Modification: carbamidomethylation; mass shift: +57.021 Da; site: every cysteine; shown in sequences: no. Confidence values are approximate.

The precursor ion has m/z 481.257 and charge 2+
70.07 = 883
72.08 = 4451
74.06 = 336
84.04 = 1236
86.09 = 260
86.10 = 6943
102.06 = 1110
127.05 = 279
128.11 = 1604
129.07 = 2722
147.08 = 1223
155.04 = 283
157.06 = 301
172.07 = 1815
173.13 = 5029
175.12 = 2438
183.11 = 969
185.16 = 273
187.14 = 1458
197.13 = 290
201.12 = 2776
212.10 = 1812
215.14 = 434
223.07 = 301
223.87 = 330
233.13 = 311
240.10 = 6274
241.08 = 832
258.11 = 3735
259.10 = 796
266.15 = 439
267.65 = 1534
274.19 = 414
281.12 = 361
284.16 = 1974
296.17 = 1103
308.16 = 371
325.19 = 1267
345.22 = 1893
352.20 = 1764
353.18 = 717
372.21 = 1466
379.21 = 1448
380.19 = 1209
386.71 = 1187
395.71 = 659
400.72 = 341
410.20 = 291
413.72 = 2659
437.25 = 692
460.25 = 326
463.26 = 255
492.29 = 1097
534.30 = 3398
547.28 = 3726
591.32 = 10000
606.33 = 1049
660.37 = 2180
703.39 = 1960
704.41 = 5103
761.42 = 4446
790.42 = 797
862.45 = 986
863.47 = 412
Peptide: EQIGPYVR (99%)
Modified residues: none | Elemental formula: C43H68N12O13 | Theoretical neutral mass: 960.5029 Da | Cleavages seen: 6 of 7 | From protein: Uncharacterized protein (PSYICH_LOCUS10269, A0A9P0D2E7) | Organism: Psylliodes chrysocephalus
Identified fragments: 70.07 [immonium P], 72.08 [immonium V], 84.04 [immonium E-H2O], 86.10 [immonium L/I], 102.06 [a1], 175.12 [y1], 240.10 [b2-H2O], 241.08 [b2-NH3], 258.11 [b2], 267.65 [y4(2+)], 274.19 [y2], 296.17 [y5(2+)], 353.18 [b3-H2O], 410.20 [b4-H2O], 437.25 [y3], 534.30 [y4], 591.32 [y5], 704.41 [y6]

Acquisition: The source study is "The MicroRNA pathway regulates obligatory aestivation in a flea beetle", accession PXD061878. Organism of origin: Psylliodes chrysocephalus. The sample: material: whole body, adult females (pool of 4). Enzymatic digestion was performed using trypsin. Note that the data were acquired on Q Exactive with HCD fragmentation.